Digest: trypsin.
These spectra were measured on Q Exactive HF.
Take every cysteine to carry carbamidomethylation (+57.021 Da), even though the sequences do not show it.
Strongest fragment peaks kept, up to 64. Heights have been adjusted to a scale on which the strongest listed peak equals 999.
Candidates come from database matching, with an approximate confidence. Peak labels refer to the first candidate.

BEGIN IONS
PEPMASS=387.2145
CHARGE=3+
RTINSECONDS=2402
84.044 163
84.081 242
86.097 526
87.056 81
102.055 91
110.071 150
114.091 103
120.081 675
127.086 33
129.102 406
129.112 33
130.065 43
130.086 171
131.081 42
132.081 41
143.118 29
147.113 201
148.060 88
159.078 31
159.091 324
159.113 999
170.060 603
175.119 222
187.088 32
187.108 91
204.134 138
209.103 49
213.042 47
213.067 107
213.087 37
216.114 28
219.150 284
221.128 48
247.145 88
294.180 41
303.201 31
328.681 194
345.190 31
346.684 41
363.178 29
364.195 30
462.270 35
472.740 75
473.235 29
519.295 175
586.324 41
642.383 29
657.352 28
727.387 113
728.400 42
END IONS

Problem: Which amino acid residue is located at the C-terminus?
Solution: K, lysine.

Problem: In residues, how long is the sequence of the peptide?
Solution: It contains 11 residues.

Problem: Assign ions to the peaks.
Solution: 147.113 y1 | 294.180 y2 | 462.270 y4 | 519.295 y5 | 328.681 y6++ | 727.387 y7 | 364.195 y7++ | 187.108 b2 | 129.102 y1-H2O | 130.086 y1-NH3 | 159.113 a2 | 363.178 int AHGP | 84.081 immonium K-NH3 | 110.071 immonium H | 120.081 immonium F

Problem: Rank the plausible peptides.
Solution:
1. SVFVAHGPAFK [99%]

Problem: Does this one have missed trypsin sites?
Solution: No missed cleavages.

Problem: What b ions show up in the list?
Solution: b2.